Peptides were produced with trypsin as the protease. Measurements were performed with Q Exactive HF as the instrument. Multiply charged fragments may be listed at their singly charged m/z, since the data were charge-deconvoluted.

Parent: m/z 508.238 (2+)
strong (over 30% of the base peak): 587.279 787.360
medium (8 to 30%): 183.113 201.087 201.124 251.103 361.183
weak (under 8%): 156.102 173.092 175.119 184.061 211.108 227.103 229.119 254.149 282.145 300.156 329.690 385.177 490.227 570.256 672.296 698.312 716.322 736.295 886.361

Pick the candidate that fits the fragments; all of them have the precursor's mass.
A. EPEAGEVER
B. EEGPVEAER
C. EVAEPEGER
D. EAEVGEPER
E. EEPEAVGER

Chosen: C (EVAEPEGER). Matched fragment ions of the b and y series: 2 for A, 1 for B, 8 for C, 3 for D and 2 for E.

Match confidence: near certain, 99%
Peak annotations:
175.12  y1+
361.18  y3+
490.23  y4+
587.28  y5+
716.32  y6+
787.36  y7+
229.12  b2+
300.16  b3+
570.26  y5-NH3+
698.31  y6-H2O+
385.18  y7-H2O++
211.11  b2-H2O+
282.15  b3-H2O+
201.12  a2+
173.09  int. AE-CO
201.09  int. AE
227.10  int. EP